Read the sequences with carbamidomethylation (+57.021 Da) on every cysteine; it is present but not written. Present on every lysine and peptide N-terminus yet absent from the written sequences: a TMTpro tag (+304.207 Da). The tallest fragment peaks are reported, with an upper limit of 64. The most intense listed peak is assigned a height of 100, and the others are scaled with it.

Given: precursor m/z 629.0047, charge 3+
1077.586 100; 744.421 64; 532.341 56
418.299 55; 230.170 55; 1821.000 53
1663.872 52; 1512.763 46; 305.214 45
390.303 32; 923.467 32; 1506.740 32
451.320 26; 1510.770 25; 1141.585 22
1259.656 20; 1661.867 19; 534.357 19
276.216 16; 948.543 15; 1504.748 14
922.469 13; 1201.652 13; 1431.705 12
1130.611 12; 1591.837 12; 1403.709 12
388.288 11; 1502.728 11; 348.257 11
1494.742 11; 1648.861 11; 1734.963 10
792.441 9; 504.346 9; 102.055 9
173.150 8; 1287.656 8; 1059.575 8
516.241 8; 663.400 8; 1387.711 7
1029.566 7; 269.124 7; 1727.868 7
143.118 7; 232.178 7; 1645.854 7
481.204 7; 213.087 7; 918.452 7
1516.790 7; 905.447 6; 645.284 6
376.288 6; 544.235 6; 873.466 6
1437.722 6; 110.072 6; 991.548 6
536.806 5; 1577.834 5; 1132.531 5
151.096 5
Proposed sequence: INPDEREEM[Oxidation]K
Certainty: 99%
Alternative assignments: none
Mods: oxidation on M9
Chemical formula: C67[13C]14H135N17[15N]4O27S
Precursor error: +0.8 ppm
Intensity explained: 46%
Bonds covered: 7 of 9
Protein match: Glutamate--cysteine ligase regulatory subunit (GCLM, P48507)
Location: 81-90
Protein's organism: Homo sapiens
Residues whose order the peaks leave open: P3-D4
Peak assignments: imm E 102.055; cleaved tag 305.214; a1 390.303; b1 418.299; y1 451.320; a2 504.346; b2 532.341; y2-CH4SO 534.357; int(EREE) 544.235; y3-CH4SO 663.400; b4 744.421; y4-CH4SO 792.441; b5 873.466; y5-CH4SO 948.543; b6 1029.566; y6-CH4SO 1077.586; y6 1141.585; a8 1259.656; b8 1287.656; y9-CH4SO 1403.709

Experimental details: The sample comes from Homo sapiens. Secretome or cell samples prepared by SP3 with trypsin/LysC digestion, TMT or TMTpro labelling, and high-pH reversed-phase fractionation. Nano-LC C18 (50 cm) separation, data-dependent HCD on Q Exactive or Orbitrap Fusion Lumos. Recorded for this sample: strain: HepaRG. The proteins were cleaved with trypsin.